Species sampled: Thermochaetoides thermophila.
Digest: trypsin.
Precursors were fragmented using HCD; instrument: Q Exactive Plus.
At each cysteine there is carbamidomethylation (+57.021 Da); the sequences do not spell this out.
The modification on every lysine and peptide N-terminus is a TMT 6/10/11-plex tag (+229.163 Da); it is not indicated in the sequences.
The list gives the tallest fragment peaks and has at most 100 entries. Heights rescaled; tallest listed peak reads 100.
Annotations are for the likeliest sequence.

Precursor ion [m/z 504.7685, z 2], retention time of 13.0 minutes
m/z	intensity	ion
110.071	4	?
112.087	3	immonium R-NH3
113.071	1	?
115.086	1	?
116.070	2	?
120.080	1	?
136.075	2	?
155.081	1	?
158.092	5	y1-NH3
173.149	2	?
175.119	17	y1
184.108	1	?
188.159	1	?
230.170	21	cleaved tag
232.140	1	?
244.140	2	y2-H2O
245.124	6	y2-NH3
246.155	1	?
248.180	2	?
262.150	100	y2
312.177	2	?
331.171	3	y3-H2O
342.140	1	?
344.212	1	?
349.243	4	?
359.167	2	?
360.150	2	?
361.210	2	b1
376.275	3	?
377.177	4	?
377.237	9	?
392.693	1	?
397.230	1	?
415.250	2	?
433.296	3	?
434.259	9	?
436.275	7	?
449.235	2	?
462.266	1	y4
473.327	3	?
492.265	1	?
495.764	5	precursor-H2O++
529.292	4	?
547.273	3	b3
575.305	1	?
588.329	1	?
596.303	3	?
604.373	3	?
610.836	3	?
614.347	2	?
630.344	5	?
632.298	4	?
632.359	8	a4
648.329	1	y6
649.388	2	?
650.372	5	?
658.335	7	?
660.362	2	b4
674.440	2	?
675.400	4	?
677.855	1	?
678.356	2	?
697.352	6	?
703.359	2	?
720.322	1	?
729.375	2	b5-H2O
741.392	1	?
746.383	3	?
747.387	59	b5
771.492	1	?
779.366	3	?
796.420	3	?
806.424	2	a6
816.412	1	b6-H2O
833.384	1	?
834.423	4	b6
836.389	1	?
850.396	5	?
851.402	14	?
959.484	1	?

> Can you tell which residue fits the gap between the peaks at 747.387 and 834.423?
Difference 87.036, in line with serine (S) (residue mass 87.032).

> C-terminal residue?
R, that is, arginine.

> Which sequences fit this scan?
MGELSSR
Reliability: 90%
Alternatives: none in contention